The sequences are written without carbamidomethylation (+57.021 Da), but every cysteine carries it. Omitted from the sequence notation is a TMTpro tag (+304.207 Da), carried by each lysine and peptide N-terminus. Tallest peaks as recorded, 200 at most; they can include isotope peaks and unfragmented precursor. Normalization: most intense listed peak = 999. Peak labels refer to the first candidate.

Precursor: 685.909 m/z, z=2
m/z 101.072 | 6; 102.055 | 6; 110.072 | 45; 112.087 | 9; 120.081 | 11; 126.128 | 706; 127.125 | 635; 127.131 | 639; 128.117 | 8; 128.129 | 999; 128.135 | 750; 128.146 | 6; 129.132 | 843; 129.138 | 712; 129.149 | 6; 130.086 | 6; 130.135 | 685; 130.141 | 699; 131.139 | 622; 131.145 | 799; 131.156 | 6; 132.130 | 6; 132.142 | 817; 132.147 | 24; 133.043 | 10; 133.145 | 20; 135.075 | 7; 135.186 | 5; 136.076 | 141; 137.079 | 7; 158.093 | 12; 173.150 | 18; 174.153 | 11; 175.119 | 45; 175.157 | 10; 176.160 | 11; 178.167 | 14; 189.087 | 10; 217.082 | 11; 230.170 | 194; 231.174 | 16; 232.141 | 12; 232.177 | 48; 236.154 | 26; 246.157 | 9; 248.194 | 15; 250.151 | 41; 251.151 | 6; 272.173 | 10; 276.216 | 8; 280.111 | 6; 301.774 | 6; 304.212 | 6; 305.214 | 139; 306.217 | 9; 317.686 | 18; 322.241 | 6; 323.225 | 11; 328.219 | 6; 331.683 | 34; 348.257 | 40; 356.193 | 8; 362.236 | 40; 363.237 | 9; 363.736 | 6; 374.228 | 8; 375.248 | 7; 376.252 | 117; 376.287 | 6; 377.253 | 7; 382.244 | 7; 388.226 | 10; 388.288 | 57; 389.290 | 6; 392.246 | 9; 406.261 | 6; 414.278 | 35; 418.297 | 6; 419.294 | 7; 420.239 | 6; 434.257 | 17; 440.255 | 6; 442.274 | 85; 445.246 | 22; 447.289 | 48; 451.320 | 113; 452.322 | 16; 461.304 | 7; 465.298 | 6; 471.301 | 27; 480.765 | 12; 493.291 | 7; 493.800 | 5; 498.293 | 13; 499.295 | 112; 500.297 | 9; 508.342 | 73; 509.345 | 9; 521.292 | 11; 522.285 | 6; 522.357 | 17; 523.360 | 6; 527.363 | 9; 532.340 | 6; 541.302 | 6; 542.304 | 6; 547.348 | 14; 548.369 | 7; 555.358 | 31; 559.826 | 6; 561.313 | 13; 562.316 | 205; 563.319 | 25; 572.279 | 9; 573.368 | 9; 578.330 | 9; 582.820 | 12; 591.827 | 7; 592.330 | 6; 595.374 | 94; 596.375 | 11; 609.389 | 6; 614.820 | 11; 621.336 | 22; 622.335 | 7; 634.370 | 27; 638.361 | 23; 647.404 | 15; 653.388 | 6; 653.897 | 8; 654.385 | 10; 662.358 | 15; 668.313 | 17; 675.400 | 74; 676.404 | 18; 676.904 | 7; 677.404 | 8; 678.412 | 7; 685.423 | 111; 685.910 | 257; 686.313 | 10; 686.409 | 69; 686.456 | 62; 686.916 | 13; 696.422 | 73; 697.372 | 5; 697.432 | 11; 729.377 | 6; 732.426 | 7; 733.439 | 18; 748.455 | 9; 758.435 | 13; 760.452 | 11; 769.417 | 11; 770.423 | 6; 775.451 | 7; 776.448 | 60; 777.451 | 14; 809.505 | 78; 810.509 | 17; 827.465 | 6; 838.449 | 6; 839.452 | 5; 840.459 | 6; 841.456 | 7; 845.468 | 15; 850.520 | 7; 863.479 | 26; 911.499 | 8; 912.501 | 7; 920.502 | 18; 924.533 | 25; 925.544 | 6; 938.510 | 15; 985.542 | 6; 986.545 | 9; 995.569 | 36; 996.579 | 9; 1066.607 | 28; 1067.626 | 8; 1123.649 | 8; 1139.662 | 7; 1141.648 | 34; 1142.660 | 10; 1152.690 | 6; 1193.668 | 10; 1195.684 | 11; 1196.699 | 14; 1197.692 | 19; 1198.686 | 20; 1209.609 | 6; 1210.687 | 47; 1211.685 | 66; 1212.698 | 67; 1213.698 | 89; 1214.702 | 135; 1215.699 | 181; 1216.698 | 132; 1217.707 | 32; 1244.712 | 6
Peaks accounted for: 126.128 reporter ion, 127.125 reporter ion, 127.131 reporter ion, 128.129 reporter ion, 128.135 reporter ion, 129.132 reporter ion, 129.138 reporter ion, 130.135 reporter ion, 130.141 reporter ion, 131.139 reporter ion, 131.145 reporter ion, 132.142 reporter ion, 132.147 reporter ion, 133.145 reporter ion, 305.214 cleaved tag, 306.217 cleaved tag isotope, 348.257 a1, 376.252 b1, 377.253 b1 isotope, 419.294 a2, 447.289 b2, 451.320 y1, 452.322 y1 isotope, 498.293 y7++, 508.342 y2, 509.345 y2 isotope, 562.316 b3, 563.319 b3 isotope, 595.374 y3, 596.375 y3 isotope, 647.404 a4, 675.400 b4, 676.404 b4 isotope, 677.404 b4 2nd isotope, 678.412 y4-H2O, 685.910 precursor++, 686.409 precursor++ isotope, 686.916 precursor++ 2nd isotope, 696.422 y4, 748.455 a5, 758.435 b5-H2O, 776.448 b5, 777.451 b5 isotope, 809.505 y5, 810.509 y5 isotope, 845.468 b6-H2O, 863.479 b6, 920.502 b7, 924.533 y6, 925.544 y6 isotope, 995.569 y7, 996.579 y7 isotope
Top candidate: AADLTSGK [confident]
Intensity explained: 78% | Cleavages seen: 7 of 7 | Neutral mass: 1369.803 Da

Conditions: The sample was prepared from Arabidopsis thaliana. The sample: material: seedlings; medium: MS solid medium. The peptides come from proteins digested with trypsin. Spectra were acquired by HCD fragmentation; the instrument was Q Exactive HF.